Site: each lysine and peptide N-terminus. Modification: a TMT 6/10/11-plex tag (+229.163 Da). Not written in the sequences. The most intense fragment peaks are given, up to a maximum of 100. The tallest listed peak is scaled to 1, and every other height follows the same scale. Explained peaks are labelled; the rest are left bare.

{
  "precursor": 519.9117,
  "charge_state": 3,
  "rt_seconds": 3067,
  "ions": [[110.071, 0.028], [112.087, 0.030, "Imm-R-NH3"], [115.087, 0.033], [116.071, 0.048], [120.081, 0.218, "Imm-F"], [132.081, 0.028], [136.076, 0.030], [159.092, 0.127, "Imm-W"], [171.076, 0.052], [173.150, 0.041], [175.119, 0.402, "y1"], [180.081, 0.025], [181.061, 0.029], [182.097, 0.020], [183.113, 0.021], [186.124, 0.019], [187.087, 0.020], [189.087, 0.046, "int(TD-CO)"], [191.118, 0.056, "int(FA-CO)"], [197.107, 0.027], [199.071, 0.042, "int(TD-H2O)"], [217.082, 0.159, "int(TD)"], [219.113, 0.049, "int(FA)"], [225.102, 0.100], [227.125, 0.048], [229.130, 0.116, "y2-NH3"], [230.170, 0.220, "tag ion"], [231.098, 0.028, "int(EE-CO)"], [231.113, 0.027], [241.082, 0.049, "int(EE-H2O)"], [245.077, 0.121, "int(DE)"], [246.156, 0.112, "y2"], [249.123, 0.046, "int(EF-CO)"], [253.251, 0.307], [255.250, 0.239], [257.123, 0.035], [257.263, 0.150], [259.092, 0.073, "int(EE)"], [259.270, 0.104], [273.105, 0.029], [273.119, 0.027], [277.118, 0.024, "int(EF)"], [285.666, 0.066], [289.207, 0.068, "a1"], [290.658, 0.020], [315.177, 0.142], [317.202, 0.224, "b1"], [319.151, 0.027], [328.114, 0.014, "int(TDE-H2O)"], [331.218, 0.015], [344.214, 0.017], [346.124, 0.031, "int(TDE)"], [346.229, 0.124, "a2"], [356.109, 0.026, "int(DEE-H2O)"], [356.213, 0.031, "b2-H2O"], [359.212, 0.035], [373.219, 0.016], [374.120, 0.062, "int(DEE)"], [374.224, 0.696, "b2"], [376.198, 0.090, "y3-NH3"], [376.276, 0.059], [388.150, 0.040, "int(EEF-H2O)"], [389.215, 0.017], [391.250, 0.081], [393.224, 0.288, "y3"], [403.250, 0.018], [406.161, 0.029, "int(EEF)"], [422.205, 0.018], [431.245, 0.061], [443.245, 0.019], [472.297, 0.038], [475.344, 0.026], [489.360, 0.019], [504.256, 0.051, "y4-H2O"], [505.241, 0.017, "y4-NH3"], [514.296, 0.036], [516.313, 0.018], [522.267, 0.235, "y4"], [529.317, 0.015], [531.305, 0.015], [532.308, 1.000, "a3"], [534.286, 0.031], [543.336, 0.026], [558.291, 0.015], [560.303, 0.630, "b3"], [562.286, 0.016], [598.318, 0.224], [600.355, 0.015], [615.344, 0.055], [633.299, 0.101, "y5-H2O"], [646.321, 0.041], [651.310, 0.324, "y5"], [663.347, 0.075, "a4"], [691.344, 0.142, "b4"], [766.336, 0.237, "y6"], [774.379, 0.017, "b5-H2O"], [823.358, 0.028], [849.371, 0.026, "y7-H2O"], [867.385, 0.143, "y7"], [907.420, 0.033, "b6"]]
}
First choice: SGWMTDEEFAR
Conf.: 0.99
Lower-ranked matches: n/a
Chemical formula: C65[13C]4H101N16[15N]O22S
Intensity explained: 71%
Bonds covered: 10 of 10
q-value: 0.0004
Observed mass: 1556.713 Da
Order not shown by the fragments: none

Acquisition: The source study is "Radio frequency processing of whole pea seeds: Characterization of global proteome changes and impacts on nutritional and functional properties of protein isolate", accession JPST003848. The material is from Lathyrus oleraceus subsp. oleraceus. Sample details: material: seed protein isolate. Enzymatic digestion was performed using trypsin. For these measurements the instrument was Q Exactive.